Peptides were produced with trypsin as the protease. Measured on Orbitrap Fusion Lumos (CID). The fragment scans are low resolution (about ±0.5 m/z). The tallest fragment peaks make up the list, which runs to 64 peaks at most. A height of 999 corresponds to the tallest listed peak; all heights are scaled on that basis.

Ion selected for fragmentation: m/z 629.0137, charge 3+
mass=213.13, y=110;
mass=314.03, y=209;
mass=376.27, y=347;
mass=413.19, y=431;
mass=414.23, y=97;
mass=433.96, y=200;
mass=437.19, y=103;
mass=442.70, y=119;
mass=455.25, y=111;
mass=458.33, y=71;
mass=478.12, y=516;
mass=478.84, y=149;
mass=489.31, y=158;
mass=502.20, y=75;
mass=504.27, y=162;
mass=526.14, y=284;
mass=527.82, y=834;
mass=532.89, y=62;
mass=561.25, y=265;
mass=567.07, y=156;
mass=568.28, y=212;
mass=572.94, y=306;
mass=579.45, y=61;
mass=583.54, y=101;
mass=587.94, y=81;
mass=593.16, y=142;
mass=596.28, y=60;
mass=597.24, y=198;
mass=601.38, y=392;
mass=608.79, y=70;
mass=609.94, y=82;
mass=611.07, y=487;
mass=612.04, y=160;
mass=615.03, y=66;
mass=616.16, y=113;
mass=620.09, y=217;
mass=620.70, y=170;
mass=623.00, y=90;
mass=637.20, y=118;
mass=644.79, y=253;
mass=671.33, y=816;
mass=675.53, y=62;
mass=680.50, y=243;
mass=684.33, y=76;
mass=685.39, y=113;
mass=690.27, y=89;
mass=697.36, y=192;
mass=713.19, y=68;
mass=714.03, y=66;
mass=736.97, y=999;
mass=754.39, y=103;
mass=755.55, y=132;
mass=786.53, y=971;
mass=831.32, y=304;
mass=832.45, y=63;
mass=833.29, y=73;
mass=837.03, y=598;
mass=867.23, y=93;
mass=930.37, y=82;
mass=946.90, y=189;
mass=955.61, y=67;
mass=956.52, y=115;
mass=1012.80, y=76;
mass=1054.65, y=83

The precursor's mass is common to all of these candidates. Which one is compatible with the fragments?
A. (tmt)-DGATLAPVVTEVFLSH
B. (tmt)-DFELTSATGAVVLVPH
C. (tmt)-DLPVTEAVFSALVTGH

(tmt)-DLPVTEAVFSALVTGH, labeled C.

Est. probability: 0.99
Ion assignments: 213.13 (y2), 314.03 (y3), 413.19 (y4), 526.14 (y5), 597.24 (y6), 684.33 (y7), 831.32 (y8), 930.37 (y9), 616.16 (y12++), 458.33 (b2), 955.61 (b7), 1054.65 (b8), 527.82 (b8++), 601.38 (b9++), 644.79 (b10++), 680.50 (b11++), 736.97 (b12++), 786.53 (b13++), 837.03 (b14++), 671.33 (b11-H2O++), 623.00 (precursor-H2O+++), 414.23 (y4 isotope), 832.45 (y8 isotope)